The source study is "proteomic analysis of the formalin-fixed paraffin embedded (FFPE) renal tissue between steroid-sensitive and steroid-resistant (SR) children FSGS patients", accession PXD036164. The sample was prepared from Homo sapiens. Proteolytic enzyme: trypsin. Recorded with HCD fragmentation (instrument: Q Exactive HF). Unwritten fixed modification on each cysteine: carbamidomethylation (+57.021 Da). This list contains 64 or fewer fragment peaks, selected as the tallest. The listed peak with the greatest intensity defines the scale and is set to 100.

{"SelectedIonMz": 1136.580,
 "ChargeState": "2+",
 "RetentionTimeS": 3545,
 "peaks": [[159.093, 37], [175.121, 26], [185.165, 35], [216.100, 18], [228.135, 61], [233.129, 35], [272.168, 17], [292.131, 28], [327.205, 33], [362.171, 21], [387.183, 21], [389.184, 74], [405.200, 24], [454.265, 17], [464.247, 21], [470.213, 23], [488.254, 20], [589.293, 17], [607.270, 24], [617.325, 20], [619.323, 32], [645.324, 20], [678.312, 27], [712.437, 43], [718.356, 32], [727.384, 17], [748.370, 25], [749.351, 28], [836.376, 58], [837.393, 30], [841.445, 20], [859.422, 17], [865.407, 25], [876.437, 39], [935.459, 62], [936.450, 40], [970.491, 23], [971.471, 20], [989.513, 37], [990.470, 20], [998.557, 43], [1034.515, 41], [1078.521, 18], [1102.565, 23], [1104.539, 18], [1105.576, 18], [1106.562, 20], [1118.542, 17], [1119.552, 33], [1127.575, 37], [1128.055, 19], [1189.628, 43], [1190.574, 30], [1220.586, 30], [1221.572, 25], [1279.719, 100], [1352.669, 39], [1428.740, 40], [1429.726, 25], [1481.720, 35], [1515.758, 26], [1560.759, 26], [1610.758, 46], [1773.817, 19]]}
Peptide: IGITNYEEYSLIQETIEEK 99%
Modified residues: none
Theoretical neutral mass: 2271.1158 Da
Backbone bonds with an ion: 10 of 18
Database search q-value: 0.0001
Order not fixed by the main ion series: I1-N5, S10-L11, T15-I16, E17-K19
Annotated peaks: 387.18 y3-H2O | 405.20 y3 | 619.32 y5 | 645.32 b6-NH3 | 748.37 y6 | 876.44 y7 | 935.46 y15-H2O++ | 989.51 y8 | 1127.58 precursor-H2O++ | 1128.06 precursor-NH3++ | 1189.63 y10 | 1352.67 y11 | 1481.72 y12 | 1610.76 y13 | 1773.82 y14